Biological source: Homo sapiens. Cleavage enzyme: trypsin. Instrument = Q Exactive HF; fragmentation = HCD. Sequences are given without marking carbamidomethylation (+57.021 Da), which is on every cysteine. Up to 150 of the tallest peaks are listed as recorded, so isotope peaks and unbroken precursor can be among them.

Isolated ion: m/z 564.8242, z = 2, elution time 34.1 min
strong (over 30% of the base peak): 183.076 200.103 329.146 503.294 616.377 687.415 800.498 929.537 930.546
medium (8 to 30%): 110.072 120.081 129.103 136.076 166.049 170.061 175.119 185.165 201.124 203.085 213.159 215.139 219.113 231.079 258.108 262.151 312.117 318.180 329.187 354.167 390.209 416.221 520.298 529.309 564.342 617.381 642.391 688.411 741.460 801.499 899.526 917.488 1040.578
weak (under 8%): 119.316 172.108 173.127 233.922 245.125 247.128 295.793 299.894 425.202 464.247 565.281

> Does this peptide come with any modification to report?
No, none.

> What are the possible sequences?
1. AQELALLQSR 99%

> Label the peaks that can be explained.
175.119 [y1], 262.151 [y2], 390.209 [y3], 503.294 [y4], 616.377 [y5], 687.415 [y6], 800.498 [y7], 929.537 [y8], 529.309 [y9^2+], 200.103 [b2], 329.146 [b3], 245.125 [y2-NH3], 1040.578 [y9-NH3], 520.298 [y9-H2O^2+], 183.076 [b2-NH3], 312.117 [b3-NH3], 425.202 [b4-NH3], 172.108 [a2], 258.108 [internal QE], 617.381 [y5 isotope], 801.499 [y7 isotope], 930.546 [y8 isotope]

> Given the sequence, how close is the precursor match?
The error is +3.5 ppm, given a calculated m/z of 564.8222.